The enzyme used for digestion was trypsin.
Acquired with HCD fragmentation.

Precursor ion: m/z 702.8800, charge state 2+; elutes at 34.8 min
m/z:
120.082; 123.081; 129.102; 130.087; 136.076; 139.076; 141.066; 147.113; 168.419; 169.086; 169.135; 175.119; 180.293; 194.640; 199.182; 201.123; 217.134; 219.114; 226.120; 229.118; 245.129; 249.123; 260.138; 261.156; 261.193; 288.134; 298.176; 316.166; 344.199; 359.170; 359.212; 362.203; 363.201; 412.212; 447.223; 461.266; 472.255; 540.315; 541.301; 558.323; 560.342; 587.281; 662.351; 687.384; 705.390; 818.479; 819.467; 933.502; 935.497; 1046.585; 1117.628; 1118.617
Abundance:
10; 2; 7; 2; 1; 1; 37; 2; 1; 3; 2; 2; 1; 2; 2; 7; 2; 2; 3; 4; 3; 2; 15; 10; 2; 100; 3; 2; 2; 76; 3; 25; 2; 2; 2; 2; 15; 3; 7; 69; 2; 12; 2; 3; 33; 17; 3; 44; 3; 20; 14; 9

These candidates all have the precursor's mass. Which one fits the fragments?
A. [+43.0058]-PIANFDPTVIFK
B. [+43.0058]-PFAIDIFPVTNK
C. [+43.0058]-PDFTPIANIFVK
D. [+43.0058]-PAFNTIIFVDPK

It is B, [+43.0058]-PFAIDIFPVTNK.

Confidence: firm
Annotated peaks:
120.082,imm. F
129.102,y1-H2O
130.087,y1-NH3
141.066,b1
147.113,y1
201.123,int. VT
217.134,int. FP-CO
219.114,int. FA
229.118,int. ID
245.129,int. FP
260.138,a2
261.156,y2
288.134,b2
298.176,int. PVT
344.199,int. FPV
359.170,b3
362.203,y3
447.223,int. FAID
461.266,y4
472.255,b4
540.315,y5-H2O
541.301,y5-NH3
558.323,y5
587.281,b5
687.384,y6-H2O
705.390,y6
818.479,y7
933.502,y8
1046.585,y9
1117.628,y10